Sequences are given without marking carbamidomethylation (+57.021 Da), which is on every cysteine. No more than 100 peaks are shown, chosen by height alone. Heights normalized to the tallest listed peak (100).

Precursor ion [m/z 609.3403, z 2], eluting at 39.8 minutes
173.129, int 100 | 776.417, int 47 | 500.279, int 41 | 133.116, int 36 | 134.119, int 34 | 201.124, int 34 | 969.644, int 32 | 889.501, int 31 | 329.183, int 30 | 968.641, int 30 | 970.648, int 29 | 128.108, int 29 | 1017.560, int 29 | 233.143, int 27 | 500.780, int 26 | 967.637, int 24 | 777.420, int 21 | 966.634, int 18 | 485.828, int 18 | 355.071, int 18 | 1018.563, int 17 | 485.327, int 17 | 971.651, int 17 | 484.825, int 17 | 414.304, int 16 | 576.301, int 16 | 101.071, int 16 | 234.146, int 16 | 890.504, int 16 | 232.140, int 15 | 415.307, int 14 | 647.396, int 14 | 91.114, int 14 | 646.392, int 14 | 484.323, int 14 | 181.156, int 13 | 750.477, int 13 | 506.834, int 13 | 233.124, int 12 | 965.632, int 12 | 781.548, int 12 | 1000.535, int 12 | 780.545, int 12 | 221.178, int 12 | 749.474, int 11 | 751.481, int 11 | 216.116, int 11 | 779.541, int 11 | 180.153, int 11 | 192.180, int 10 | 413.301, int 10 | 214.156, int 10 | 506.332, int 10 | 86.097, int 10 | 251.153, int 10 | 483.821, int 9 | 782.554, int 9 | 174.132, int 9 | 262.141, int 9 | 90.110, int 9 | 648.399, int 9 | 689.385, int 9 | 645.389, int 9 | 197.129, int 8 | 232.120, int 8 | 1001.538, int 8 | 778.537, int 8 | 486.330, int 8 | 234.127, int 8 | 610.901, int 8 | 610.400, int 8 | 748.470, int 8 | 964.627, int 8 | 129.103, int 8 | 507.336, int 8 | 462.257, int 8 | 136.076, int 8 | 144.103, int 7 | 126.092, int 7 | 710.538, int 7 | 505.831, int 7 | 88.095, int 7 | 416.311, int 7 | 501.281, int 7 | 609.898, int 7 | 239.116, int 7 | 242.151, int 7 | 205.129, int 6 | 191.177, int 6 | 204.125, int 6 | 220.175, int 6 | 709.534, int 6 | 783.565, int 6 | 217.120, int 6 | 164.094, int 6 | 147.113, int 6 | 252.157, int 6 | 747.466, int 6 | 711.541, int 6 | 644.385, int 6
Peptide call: TVQISLNSIDK (0.99)
Modifications: none
Monoisotopic mass: 1216.6663 Da
Matched intensity: 35%
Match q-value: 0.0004
Matched peaks: y1 = 147.113; y2 = 262.141; y4 = 462.257; y5 = 576.301; y6 = 689.385; y7 = 776.417; y8 = 889.501; y9 = 1017.560; b2 = 201.124; b3 = 329.183; y1-H2O = 129.103; y9-NH3 = 1000.535; y9-H2O 2+ = 500.279; a2 = 173.129; L/I immonium = 86.097; Q immonium = 101.071; a2 M+1 = 174.132; y9-H2O 2+ M+1 = 500.780; y9-H2O 2+ M+2 = 501.281; y7 M+1 = 777.420; y8 M+1 = 890.504; y9-NH3 M+1 = 1001.538; y9 M+1 = 1018.563

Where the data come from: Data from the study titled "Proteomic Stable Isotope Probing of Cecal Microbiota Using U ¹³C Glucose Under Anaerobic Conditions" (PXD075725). The sample: organism: mouse cecal microbiota; treatment: 100% U-13C glucose labelling; medium: deoxygenated M9 medium with 0.3 g/L sodium thioglycolate; setting: anaerobic incubation. Proteins were cut into peptides with trypsin. The instrument was Orbitrap Fusion Lumos, and the fragmentation method was HCD.